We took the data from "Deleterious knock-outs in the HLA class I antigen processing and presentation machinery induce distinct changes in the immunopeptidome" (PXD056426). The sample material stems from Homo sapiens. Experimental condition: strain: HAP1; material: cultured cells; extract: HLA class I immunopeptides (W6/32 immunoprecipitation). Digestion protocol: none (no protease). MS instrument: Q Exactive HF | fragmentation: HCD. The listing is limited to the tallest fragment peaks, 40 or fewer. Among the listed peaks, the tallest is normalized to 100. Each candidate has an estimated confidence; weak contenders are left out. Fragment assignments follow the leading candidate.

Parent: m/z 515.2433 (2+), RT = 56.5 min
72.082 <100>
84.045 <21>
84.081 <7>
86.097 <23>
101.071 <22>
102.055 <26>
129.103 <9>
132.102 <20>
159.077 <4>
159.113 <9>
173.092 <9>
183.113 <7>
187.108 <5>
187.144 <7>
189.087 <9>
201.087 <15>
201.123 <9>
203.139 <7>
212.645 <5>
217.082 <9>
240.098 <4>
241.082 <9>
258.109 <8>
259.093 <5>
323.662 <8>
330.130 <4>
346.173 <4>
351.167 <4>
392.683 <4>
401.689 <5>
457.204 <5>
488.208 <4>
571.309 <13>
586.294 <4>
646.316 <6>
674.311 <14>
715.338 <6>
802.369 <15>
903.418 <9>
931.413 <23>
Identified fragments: 84.045 = Imm-E-H2O; 86.097 = Imm-L/I; 102.055 = Imm-E; 132.102 = y1; 173.092 = a2; 201.087 = b2; 203.139 = y2; 330.130 = b3; 571.309 = y6
Rank 1: AEEEPPSSAL - 99%
Modifications: none
Error: +5.7 ppm
Share of listed intensity explained: 29%
Bond coverage: 5 of 9
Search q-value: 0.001
Protein: Ubiquitin carboxyl-terminal hydrolase 35 (USP35, Q9P2H5)
Observed mass: 1028.472 Da
Order not shown by the fragments: A1-E2, P5-S8